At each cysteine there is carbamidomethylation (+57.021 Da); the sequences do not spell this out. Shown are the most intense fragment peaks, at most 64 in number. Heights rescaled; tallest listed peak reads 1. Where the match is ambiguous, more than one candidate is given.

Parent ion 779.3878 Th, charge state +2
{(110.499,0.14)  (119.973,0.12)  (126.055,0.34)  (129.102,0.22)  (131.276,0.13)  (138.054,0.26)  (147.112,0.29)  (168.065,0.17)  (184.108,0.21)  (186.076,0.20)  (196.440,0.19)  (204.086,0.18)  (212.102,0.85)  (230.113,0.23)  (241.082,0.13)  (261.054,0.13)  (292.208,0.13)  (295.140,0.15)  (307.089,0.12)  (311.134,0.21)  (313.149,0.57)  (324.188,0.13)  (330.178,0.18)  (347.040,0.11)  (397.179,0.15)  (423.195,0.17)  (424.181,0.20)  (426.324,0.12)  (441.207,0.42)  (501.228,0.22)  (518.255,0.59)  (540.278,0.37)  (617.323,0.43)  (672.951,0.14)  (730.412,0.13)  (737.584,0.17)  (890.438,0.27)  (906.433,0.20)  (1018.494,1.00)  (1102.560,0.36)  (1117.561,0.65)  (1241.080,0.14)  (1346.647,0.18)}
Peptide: PNTQVGACIVNQEK (99%)
Modifications: only the fixed ones
Precursor mass error: -0.4 ppm
Matched intensity: 62%
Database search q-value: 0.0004
Observed mass: 1556.761 Da
Termini: one end was not made by the enzyme
Residues the ladder does not order: P1-N2, G6-A7, N11-E13
What each peak is: 1018.494: y9, 212.102: b2, 1117.561: y10, 518.255: y4, 313.149: b3, 617.323: y5, 441.207: b4, 540.278: b5, 147.112: y1, 890.438: y7, 230.113: int(TQ), 501.228: y4-NH3, 129.102: y1-H2O, 184.108: a2, 424.181: b4-NH3, 423.195: b4-H2O, 295.140: b3-H2O, 730.412: y6

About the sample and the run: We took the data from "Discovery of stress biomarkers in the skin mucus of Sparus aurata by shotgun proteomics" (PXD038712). In terms of species, the sample is from Sparus aurata. The proteins had been digested by trypsin. Analysis was carried out on Q Exactive.